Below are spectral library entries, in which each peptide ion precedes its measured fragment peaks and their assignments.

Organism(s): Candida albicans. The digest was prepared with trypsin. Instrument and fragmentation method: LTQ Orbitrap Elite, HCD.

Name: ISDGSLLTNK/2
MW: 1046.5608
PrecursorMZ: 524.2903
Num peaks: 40
101.072 13
110.072 56
120.082 100
127.087 22
129.067 11
129.103 70 y1-H2O
130.087 14 y1-NH3
136.076 43
147.114 31 y1
155.083 12
169.134 14
173.130 77 a2
175.120 37
176.108 24
183.114 12 b2-H2O
201.125 44 b2
221.129 17
225.100 11
226.120 11
244.167 25
260.089 15 internal SDG
261.157 33 y2
314.681 23
329.112 10
341.220 73
354.143 11
362.205 54 y3
373.174 11 b4
379.721 11
442.195 15 b5-H2O
474.306 12
475.291 29 y4
621.376 22
628.357 63
732.429 25 y7
743.382 16
842.454 10
847.457 42 y8
916.478 12 y9-H2O
934.489 79 y9
Certainty: 0.99

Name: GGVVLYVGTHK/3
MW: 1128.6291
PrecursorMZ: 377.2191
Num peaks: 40
104.054 15
110.072 100 Imm-H
120.082 75
129.103 81 y1-H2O
130.087 48 y1-NH3
136.077 75 Imm-Y
147.114 47 y1
157.098 20
158.093 9
159.093 9
169.134 13
171.150 10
175.120 39
181.110 26
183.114 12
185.166 41
187.145 13
195.089 20
197.129 10
199.182 12
209.105 19
213.161 14
214.120 12 b3
235.111 10
249.163 11
260.198 12
284.175 13 y2
288.204 29
296.137 11 internal GTH
304.178 11
379.210 12
383.170 9
389.253 27
430.280 9
442.244 17 y4
472.291 19
541.314 15 y5
545.307 24
571.360 9
704.378 18 y6
Certainty: 0.99